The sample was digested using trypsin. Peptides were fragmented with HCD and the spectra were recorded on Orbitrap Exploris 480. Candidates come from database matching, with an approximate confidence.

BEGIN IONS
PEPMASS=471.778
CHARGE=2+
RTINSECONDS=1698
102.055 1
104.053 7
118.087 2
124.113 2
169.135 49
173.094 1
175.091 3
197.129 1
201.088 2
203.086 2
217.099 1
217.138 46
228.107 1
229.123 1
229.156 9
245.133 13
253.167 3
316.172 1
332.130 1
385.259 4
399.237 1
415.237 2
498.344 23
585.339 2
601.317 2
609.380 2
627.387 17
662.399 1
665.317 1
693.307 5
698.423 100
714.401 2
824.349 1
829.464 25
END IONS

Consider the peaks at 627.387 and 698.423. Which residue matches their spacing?
Spacing 71.036 -> alanine (A), residue mass 71.037.

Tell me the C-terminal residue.
Leucine or isoleucine [L/I].

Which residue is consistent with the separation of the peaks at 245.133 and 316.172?
With a residue mass of 71.037, alanine (A) matches the gap of 71.039.

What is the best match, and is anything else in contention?
LMAELRPL
Estimated probability: 0.99
Runners-up: nothing close

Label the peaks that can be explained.
229.156 = y2; 385.259 = y3; 498.344 = y4; 627.387 = y5; 698.423 = y6; 829.464 = y7; 415.237 = y7(2+); 245.133 = b2; 316.172 = b3; 714.401 = b6; 609.380 = y5-H2O; 217.138 = a2; 173.094 = AE-CO internal; 175.091 = MA-CO internal; 201.088 = AE internal; 203.086 = MA internal; 332.130 = MAE internal; 399.237 = ELR internal; 102.055 = imm. E; 104.053 = imm. M

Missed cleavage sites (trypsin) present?
Missed cleavages: none.